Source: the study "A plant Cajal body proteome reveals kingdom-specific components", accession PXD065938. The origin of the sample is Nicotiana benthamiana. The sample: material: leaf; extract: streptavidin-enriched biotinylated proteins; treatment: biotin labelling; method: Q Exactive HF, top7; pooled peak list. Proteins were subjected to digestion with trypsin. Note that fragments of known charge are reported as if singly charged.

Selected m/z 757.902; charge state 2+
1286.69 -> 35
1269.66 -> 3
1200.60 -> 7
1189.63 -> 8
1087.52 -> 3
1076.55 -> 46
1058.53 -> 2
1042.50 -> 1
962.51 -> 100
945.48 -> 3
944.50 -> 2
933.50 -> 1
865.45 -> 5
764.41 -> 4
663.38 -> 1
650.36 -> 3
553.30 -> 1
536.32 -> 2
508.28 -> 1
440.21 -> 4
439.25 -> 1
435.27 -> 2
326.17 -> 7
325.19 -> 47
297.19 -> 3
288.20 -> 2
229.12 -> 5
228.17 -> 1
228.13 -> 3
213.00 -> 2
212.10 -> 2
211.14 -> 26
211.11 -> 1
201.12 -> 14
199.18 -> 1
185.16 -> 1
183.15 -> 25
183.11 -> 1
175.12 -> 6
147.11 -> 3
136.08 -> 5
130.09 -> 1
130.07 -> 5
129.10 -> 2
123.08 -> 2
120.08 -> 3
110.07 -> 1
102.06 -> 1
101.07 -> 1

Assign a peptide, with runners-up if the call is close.
DIPLNPTNNTFIR
Certainty: 0.99

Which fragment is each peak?
175.12: y1, 288.20: y2, 435.27: y3, 536.32: y4, 764.41: y6, 962.51: y8, 1076.55: y9, 1189.63: y10, 1286.69: y11, 229.12: b2, 326.17: b3, 439.25: b4, 553.30: b5, 944.50: y8-H2O, 945.48: y8-NH3, 1058.53: y9-H2O, 1269.66: y11-NH3, 211.11: b2-H2O, 201.12: a2, 183.15: int IP-CO, 211.14: int IP, 212.10: int NP, 228.13: int LN, 325.19: int PLN, 120.08: imm. F

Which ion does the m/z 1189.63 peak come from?
It is y10 at m/z 1189.63: the last 10 residues (LNPTNNTFIR), charge 1+.

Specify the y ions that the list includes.
y1, y2, y3, y4, y6, y8, y9, y10 and y11.